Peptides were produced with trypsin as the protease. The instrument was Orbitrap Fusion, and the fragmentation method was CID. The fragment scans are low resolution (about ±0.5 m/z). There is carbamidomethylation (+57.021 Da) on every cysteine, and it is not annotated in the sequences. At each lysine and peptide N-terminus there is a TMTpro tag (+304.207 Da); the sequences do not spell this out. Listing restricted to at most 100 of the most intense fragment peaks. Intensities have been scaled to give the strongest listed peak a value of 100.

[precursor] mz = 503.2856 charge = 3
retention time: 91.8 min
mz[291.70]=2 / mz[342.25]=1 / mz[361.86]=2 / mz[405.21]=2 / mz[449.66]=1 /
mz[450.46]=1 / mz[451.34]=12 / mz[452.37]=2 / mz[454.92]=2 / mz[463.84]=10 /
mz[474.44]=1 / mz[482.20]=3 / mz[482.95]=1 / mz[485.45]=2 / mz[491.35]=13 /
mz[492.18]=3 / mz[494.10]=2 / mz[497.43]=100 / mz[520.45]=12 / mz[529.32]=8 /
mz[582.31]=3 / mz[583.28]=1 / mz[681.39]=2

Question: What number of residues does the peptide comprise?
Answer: 8 residues long.

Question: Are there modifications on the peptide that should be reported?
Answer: No.

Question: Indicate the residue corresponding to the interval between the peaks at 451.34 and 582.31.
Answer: Delta = 130.97; match: methionine (M) (residue mass 131.04).

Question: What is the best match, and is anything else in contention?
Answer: FTQSGTMK (prob. 99%)

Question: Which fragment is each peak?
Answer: y_1 at 451.34 | b_6-H2O++ at 454.92 | b_6++ at 463.84 | precursor-H2O+++ at 497.43 | b_7-H2O++ or y_7-NH3++ at 520.45 | y_2 at 582.31 | y_2 13C at 583.28

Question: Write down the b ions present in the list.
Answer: b6.